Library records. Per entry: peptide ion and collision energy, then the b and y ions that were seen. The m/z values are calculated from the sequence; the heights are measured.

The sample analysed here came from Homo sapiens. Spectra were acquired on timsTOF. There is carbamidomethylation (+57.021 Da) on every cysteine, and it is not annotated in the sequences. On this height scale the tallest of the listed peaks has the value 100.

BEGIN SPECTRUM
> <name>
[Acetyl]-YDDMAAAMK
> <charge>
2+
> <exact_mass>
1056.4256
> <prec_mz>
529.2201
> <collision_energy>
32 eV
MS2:
349.190;33 [y(3)+],
420.228;37 [y(4)+],
436.135;27 [b(3)+],
491.265;27 [y(5)+],
567.176;23 [b(4)+],
622.305;100 [y(6)+],
638.213;40 [b(5)+],
709.250;45 [b(6)+],
737.332;40 [y(7)+],
852.359;56 [y(8)+]
END SPECTRUM

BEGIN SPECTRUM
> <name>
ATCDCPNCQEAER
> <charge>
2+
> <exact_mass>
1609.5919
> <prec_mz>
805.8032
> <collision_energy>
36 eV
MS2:
304.162;24 [y(2)+],
375.199;76 [y(3)+],
448.150;48 [b(4)+],
504.241;65 [y(4)+],
608.180;79 [b(5)+],
632.300;100 [y(5)+],
792.331;65 [y(6)+],
819.276;35 [b(7)+],
906.373;34 [y(7)+],
1003.426;46 [y(8)+],
1107.365;33 [b(9)+],
1163.457;65 [y(9)+],
1236.408;32 [b(10)+],
1278.484;32 [y(10)+],
1307.445;40 [b(11)+],
1436.488;54 [b(12)+],
1438.514;58 [y(11)+]
END SPECTRUM

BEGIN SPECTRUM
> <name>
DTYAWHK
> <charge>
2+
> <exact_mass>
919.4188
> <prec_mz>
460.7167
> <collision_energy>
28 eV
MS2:
284.172;12 [y(2)+],
380.145;13 [b(3)+],
470.251;55 [y(3)+],
541.288;73 [y(4)+],
637.262;13 [b(5)+],
704.352;100 [y(5)+],
774.321;11 [b(6)+],
805.399;14 [y(6)+]
END SPECTRUM

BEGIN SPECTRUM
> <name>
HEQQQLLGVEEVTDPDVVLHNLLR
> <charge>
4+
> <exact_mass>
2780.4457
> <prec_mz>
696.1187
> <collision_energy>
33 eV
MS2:
262.117;21 [b(4)++],
288.203;26 [y(2)+],
326.146;66 [b(5)++],
382.688;50 [b(6)++],
395.167;38 [b(3)+],
401.287;65 [y(3)+],
439.230;100 [b(7)++],
467.741;43 [b(8)++],
482.309;53 [y(8)++],
515.330;19 [y(4)+],
517.275;51 [b(9)++],
523.226;22 [b(4)+],
581.796;40 [b(10)++],
588.348;64 [y(10)++],
645.862;60 [y(11)++],
646.318;32 [b(11)++],
651.285;64 [b(5)+],
652.389;18 [y(5)+],
696.386;43 [y(12)++],
745.920;40 [y(13)++],
746.376;39 [b(13)++],
764.369;30 [b(6)+],
765.473;35 [y(6)+],
810.441;20 [y(14)++],
864.541;23 [y(7)+],
874.963;36 [y(15)++],
877.453;26 [b(7)+],
924.497;31 [y(16)++],
934.474;22 [b(8)+],
953.007;33 [y(17)++],
963.610;17 [y(8)+],
1009.549;54 [y(18)++],
1033.542;15 [b(9)+],
1078.637;44 [y(9)+],
1162.585;14 [b(10)+],
1175.690;20 [y(10)+],
1290.716;38 [y(11)+],
1291.628;14 [b(11)+],
1391.764;25 [y(12)+]
END SPECTRUM

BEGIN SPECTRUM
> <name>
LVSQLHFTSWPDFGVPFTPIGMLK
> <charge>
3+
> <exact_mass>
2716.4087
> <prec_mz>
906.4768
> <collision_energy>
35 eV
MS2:
300.192;25 [b(3)+],
448.259;22 [y(4)+],
502.286;100 [y(9)++],
551.820;31 [y(10)++],
580.331;32 [y(11)++],
600.314;19 [b(10)++],
648.840;45 [b(11)++],
653.865;36 [y(12)++],
658.396;15 [y(6)+],
706.354;29 [b(12)++],
759.443;21 [y(7)+],
759.905;28 [y(14)++],
779.888;17 [b(13)++],
808.399;65 [b(14)++],
825.462;9 [b(7)+],
852.945;48 [y(15)++],
857.933;49 [b(15)++],
926.509;15 [b(8)+],
1003.565;72 [y(9)+],
1013.541;8 [b(9)+],
1030.517;23 [b(18)++],
1102.633;9 [y(10)+],
1159.654;18 [y(11)+],
1199.621;29 [b(10)+],
1286.159;31 [b(23)++],
1306.723;13 [y(12)+],
1411.700;30 [b(12)+],
1615.790;14 [b(14)+]
END SPECTRUM

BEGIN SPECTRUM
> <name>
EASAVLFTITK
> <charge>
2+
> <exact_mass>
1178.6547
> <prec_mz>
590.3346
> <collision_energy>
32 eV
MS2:
248.160;16 [y(2)+],
288.119;16 [b(3)+],
359.156;9 [b(4)+],
361.245;29 [y(3)+],
458.225;48 [b(5)+],
462.292;36 [y(4)+],
571.309;21 [b(6)+],
609.361;100 [y(5)+],
722.445;91 [y(6)+],
821.513;25 [y(7)+],
892.550;55 [y(8)+],
979.582;67 [y(9)+],
1050.619;35 [y(10)+]
END SPECTRUM

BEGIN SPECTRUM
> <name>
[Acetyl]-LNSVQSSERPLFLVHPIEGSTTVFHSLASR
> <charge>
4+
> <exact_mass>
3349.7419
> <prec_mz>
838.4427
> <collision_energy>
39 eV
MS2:
333.188;43 [y(3)+],
335.685;65 [y(6)++],
357.177;54 [b(3)+],
409.219;33 [y(7)++],
446.272;63 [y(4)+],
456.245;17 [b(4)+],
458.754;35 [y(8)++],
509.277;42 [y(9)++],
533.304;22 [y(5)+],
584.304;32 [b(5)+],
603.317;35 [y(11)++],
627.328;10 [b(11)++],
670.363;35 [y(6)+],
671.336;36 [b(6)+],
696.349;29 [y(13)++],
801.418;100 [y(15)++],
817.432;41 [y(7)+],
869.947;38 [y(16)++],
875.468;56 [b(15)++],
916.500;12 [y(8)+],
976.023;39 [y(18)++],
1043.512;14 [b(9)+],
1045.057;28 [b(18)++],
1049.558;24 [y(19)++],
1073.568;29 [b(19)++],
1117.084;40 [b(20)++],
1218.132;23 [b(22)++],
1232.677;44 [y(22)++],
1262.649;16 [y(12)+],
1267.666;46 [b(23)++],
1391.691;12 [y(13)+],
1612.869;9 [b(14)+]
END SPECTRUM

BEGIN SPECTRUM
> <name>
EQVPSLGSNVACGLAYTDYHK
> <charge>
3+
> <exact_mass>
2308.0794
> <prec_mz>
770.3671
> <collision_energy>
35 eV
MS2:
258.108;18 [b(2)+],
357.177;8 [b(3)+],
413.690;13 [y(6)++],
447.235;4 [y(3)+],
534.261;9 [y(9)++],
541.262;5 [b(5)+],
562.262;12 [y(4)+],
614.277;5 [y(10)++],
649.795;19 [y(11)++],
654.346;7 [b(6)+],
663.310;7 [y(5)+],
699.330;9 [y(12)++],
711.367;7 [b(7)+],
798.399;5 [b(8)+],
799.867;11 [y(14)++],
826.373;5 [y(6)+],
828.378;4 [y(15)++],
884.920;10 [y(16)++],
897.410;12 [y(7)+],
912.442;13 [b(9)+],
928.436;9 [y(17)++],
976.962;100 [y(18)++],
1010.494;12 [y(8)+],
1011.511;6 [b(10)+],
1026.496;11 [y(19)++],
1067.516;5 [y(9)+],
1081.994;12 [b(20)++],
1227.546;4 [y(10)+],
1298.583;8 [y(11)+],
1299.600;7 [b(13)+],
1511.695;4 [y(13)+]
END SPECTRUM

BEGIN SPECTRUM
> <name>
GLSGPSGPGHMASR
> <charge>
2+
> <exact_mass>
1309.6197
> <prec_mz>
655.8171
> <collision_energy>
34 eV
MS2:
258.145;48 [b(3)+],
464.229;71 [y(4)+],
556.273;69 [b(7)+],
601.287;68 [y(5)+],
658.309;100 [y(6)+],
755.362;75 [y(7)+],
812.383;33 [y(8)+],
847.406;54 [b(10)+],
899.415;40 [y(9)+],
996.468;38 [y(10)+],
1053.489;72 [y(11)+],
1140.521;42 [y(12)+]
END SPECTRUM

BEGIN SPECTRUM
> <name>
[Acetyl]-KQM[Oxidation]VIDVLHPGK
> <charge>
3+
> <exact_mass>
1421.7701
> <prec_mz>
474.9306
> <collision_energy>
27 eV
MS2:
276.169;70 [y(5)++],
301.187;75 [y(3)+],
325.703;84 [y(6)++],
387.197;82 [b(6)++],
438.246;94 [y(4)+],
439.758;100 [y(8)++],
545.275;77 [b(4)+],
551.330;47 [y(5)+],
650.398;48 [y(6)+],
658.359;40 [b(5)+],
765.425;21 [y(7)+],
773.386;55 [b(6)+],
872.455;64 [b(7)+],
878.509;79 [y(8)+],
977.578;36 [y(9)+],
985.539;70 [b(8)+]
END SPECTRUM

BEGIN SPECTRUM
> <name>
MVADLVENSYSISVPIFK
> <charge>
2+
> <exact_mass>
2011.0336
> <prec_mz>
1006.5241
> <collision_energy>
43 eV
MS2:
231.116;14 [b(2)+],
294.181;5 [y(2)+],
302.153;9 [b(3)+],
407.265;18 [y(3)+],
417.180;7 [b(4)+],
504.318;100 [y(4)+],
530.264;26 [b(5)+],
603.386;4 [y(5)+],
629.333;26 [b(6)+],
690.419;12 [y(6)+],
758.375;18 [b(7)+],
803.503;9 [y(7)+],
872.418;6 [b(8)+],
890.535;10 [y(8)+],
959.450;13 [b(9)+],
1053.598;10 [y(9)+],
1122.514;4 [b(10)+],
1140.630;5 [y(10)+],
1209.546;15 [b(11)+],
1254.673;4 [y(11)+],
1322.630;8 [b(12)+],
1383.715;8 [y(12)+],
1409.662;7 [b(13)+],
1482.784;9 [y(13)+]
END SPECTRUM